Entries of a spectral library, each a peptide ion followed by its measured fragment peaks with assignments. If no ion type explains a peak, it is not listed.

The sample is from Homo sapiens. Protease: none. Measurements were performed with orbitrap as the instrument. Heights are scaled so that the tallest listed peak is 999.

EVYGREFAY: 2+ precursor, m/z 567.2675
84.045	32 "immonium E-H2O"
102.056	99 "a1"
120.081	343 "immonium F"
136.076	999 "immonium Y"
182.082	857 "y1"
201.124	779 "a2"
211.108	87 "b2-H2O"
229.119	141 "b2"
253.118	166 "y2"
343.174	26 "y5 2+"
587.298	24 "b5-H2O"
685.327	32 "y5"
716.344	149 "b6-H2O"
724.340	114 "y6-H2O"
734.361	24 "b6"
742.349	397 "y6"
853.416	66 "a7"
863.413	186 "b7-H2O"
864.399	36 "b7-NH3"
881.416	39 "b7"
905.415	576 "y7"
934.444	274 "b8-H2O"
952.447	31 "b8"
Conf.: 99%

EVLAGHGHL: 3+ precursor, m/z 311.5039
72.081	271 "immonium V"
84.045	102 "immonium E-H2O"
86.097	999 "immonium L/I"
102.055	29 "a1"
110.072	74 "immonium H"
129.066	30 "internal AG"
132.103	62 "y1"
157.134	130 "internal LA-CO"
167.093	11 "internal GH-CO"
185.129	63 "internal LA"
195.087	51 "internal GH"
201.124	70 "a2"
211.108	24 "b2-H2O"
232.125	42 "y4 2+"
260.634	35 "y5 2+"
266.125	16 "internal AGH"
269.161	58 "y2"
323.147	12 "internal AGHG"
326.182	90 "y3"
332.145	10 "internal HGH"
352.697	12 "y7 2+"
389.168	32 "internal GHGH"
463.242	36 "y4"
520.263	136 "y5"
591.301	256 "y6"
Conf.: 99%

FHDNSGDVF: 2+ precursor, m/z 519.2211
88.040	36 "immonium D"
110.072	84 "immonium H"
120.081	870 "immonium F"
166.087	999 "y1"
253.094	30 "internal HD"
257.140	35 "a2"
265.156	68 "y2"
285.135	311 "b2"
400.162	120 "b3"
514.205	52 "b4"
583.224	26 "b5-H2O"
601.238	52 "b5"
640.249	15 "b6-H2O"
658.260	50 "b6"
755.281	40 "b7-H2O"
756.262	99 "b7-NH3"
773.286	755 "b7"
844.359	75 "a8"
854.349	18 "b8-H2O"
872.359	137 "b8"
Conf.: 99%

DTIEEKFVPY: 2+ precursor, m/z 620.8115
86.097	269 "immonium L/I"
120.081	127 "immonium F"
136.076	36 "immonium Y"
182.082	35 "y1"
189.087	79 "a2"
199.072	34 "b2-H2O"
215.139	23 "internal TI"
217.083	81 "b2"
219.149	27 "internal FV-CO"
240.135	41 "internal EK-H2O"
243.134	41 "internal IE"
247.144	15 "internal FV"
258.145	27 "internal EK"
279.135	999 "y2"
312.155	84 "b3-H2O"
330.167	20 "b3"
372.177	31 "internal IEE"
375.242	28 "internal KFV"
378.203	16 "y3"
459.209	45 "b4"
504.281	43 "internal EKFV"
534.256	36 "internal EEKF"
588.250	35 "b5"
716.350	34 "b6"
845.411	73 "b7-H2O"
863.420	235 "b7"
962.483	130 "b8"
Conf.: 99%

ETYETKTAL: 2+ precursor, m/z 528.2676
74.059	89 "immonium T"
84.045	182 "immonium E-H2O"
84.082	280 "immonium K-NH3"
86.097	387 "immonium L/I"
102.055	243 "a1"
132.102	302 "y1"
136.076	999 "immonium Y"
173.092	64 "internal TA"
203.103	165 "a2"
203.140	46 "y2"
212.139	40 "internal TK-H2O"
213.087	221 "b2-H2O"
230.151	206 "internal TK"
231.096	107 "b2"
237.122	61 "internal TY-CO"
265.118	87 "internal TY"
293.114	147 "internal YE"
331.197	37 "internal TKT"
341.182	26 "internal ETK-H2O"
359.193	30 "internal ETK"
376.150	65 "b3-H2O"
394.160	56 "b3"
402.236	39 "internal TKTA"
432.284	135 "y4"
460.238	36 "internal ETKT"
505.192	28 "b4-H2O"
515.317	30 "y5-H2O"
533.331	279 "y5"
606.240	48 "b5-H2O"
644.368	118 "y6-H2O"
662.374	190 "y6"
825.438	112 "y7"
835.379	34 "b7-H2O"
Conf.: 99%

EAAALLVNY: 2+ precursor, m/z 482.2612
72.082	999 "immonium V"
86.097	431 "immonium L/I"
87.056	235 "immonium N"
102.056	31 "a1"
136.076	615 "immonium Y"
173.093	72 "a2"
182.082	491 "y1"
183.077	28 "b2-H2O"
185.129	56 "internal AL"
185.166	45 "internal LV-CO"
199.181	19 "internal LL-CO"
201.087	54 "b2"
213.160	75 "internal LV"
214.119	180 "internal VN"
227.175	54 "internal LL"
254.116	128 "b3-H2O"
256.166	106 "internal AAL"
272.124	74 "b3"
279.098	323 "y2-NH3"
296.125	293 "y2"
298.212	61 "internal ALL"
325.151	413 "b4-H2O"
327.203	115 "internal LVN"
343.161	164 "b4"
369.250	82 "internal AALL"
428.252	100 "a5"
438.235	358 "b5-H2O"
440.285	36 "internal LLVN"
456.246	342 "b5"
541.336	36 "a6"
551.317	89 "b6-H2O"
569.332	97 "b6"
763.435	23 "y7"
Conf.: 99%